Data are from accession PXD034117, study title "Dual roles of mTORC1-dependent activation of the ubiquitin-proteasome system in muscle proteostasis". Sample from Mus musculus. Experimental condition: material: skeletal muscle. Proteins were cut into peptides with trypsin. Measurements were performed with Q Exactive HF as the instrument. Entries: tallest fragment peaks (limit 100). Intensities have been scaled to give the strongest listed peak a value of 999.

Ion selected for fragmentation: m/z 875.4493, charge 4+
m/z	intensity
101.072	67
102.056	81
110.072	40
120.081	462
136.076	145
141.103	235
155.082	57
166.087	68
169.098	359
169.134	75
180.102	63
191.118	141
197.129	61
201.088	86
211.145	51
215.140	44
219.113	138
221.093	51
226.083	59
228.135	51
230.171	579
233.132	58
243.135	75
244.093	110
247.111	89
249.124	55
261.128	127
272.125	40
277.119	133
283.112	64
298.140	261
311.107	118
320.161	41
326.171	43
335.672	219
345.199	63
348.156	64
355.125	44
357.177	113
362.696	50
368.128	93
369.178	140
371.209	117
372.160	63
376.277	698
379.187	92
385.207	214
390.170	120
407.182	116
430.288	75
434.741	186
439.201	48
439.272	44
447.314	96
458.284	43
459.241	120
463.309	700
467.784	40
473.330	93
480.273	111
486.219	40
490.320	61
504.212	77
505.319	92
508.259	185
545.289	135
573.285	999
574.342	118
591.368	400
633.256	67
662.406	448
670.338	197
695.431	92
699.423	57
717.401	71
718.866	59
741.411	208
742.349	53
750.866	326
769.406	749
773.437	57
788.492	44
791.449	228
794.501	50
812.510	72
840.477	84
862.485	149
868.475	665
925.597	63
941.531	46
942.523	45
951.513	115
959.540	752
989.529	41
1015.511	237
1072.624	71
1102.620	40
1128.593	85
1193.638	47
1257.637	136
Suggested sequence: [+229.1629]-DNNPVVM[+15.9949]LENELM[+15.9949]YGVAFELPAEAQSK[+229.1629]
Match probability: 0.99
PTMs: a TMT 6/10/11-plex tag on the N-terminus, oxidation on M7, oxidation on M13 and a TMT 6/10/11-plex tag on K27
Calculated mass: 3497.7464 Da
Species: Mus musculus
Neutral mass: 3497.768 Da
Order not shown by the fragments: N10-E19
Labelled peaks: 101.072 = Imm-Q | 102.056 = Imm-E | 120.081 = Imm-F | 136.076 = Imm-Y | 141.103 = int PA-CO | 169.098 = int PA | 169.134 = int PV-CO | 191.118 = int AF-CO | 197.129 = int PV | 201.088 = int AE | 211.145 = int LP | 215.140 = int LE-CO | 219.113 = int AF | 221.093 = int YG | 226.083 = int EN-H2O | 228.135 = int GVA | 230.171 = whole tag | 233.132 = int M[+15.9949]L-CO | 243.135 = int LE | 244.093 = int EN | 247.111 = int VM[+15.9949] | 249.124 = int FE-CO | 261.128 = int M[+15.9949]L | 272.125 = int AEA | 277.119 = int FE | 283.112 = int M[+15.9949]Y-CO | 298.140 = int PAE | 311.107 = int M[+15.9949]Y | 320.161 = int YGV | 345.199 = b1 | 348.156 = int AFE | 357.177 = int LEN | 368.128 = int M[+15.9949]YG | 369.178 = int PAEA | 372.160 = int M[+15.9949]LE-H2O | 376.277 = y1 | 390.170 = int M[+15.9949]LE | 459.241 = b2 | 463.309 = y2 | 480.273 = y7++ | 486.219 = int LENE | 504.212 = int M[+15.9949]LEN | 545.289 = a3 | 573.285 = b3 | 574.342 = y3-NH3 | 591.368 = y3 | 662.406 = y4 | 670.338 = b4 | 741.411 = a5 | 769.406 = b5 | 773.437 = y5-H2O | 791.449 = y5 | 840.477 = a6 | 862.485 = y6 | 868.475 = b6 | 941.531 = y7-H2O | 951.513 = b7-CH4SO | 959.540 = y7 | 1015.511 = b7 | 1072.624 = y8 | 1128.593 = b8 | 1193.638 = b9-CH4SO | 1257.637 = b9